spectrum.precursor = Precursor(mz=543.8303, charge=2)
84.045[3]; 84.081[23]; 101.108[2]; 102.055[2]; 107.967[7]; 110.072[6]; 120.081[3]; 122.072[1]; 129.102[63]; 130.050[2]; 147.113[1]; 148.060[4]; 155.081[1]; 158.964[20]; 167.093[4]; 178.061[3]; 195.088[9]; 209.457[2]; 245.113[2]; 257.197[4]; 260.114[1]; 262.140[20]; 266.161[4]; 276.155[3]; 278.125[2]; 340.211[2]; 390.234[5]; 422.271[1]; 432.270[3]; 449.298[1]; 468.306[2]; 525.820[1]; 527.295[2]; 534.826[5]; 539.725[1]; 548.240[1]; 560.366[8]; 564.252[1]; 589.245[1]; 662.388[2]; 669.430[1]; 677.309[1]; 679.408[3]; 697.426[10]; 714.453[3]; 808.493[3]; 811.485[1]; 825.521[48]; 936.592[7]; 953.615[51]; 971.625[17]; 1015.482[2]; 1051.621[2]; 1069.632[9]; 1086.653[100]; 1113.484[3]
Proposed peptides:
1. FKRKHKKD (near certain, 99%)
Modified residues: none
Monoisotopic mass: 1085.6458 Da
Precursor error: +0.2 ppm
Matched intensity: 63%
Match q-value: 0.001
Observed mass: 1085.646 Da
Specificity: one end was not made by the enzyme
Assignments:
84.081 immonium K-NH3
101.108 immonium K
110.072 immonium H
120.081 immonium F
245.113 y2-NH3
262.140 y2
340.211 b5-H2O²⁺
390.234 y3
432.270 b3
468.306 b7-H2O²⁺
527.295 y4
534.826 prec-H2O²⁺
560.366 b4
669.430 a5
679.408 b5-H2O
697.426 b5
808.493 b6-NH3
811.485 y6
825.521 b6
936.592 b7-NH3
953.615 b7
1086.653 prec

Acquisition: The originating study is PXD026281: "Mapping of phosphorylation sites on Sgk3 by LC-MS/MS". Taxon: Homo sapiens. Experimental condition: strain: HEK 293T cells (expression host); material: purified recombinant Sgk3 protein; extract: GluC digest. Protein digestion was performed with Glu-C. Run on Q Exactive. Fragments with a clear isotope pattern were recalculated as singly charged ions.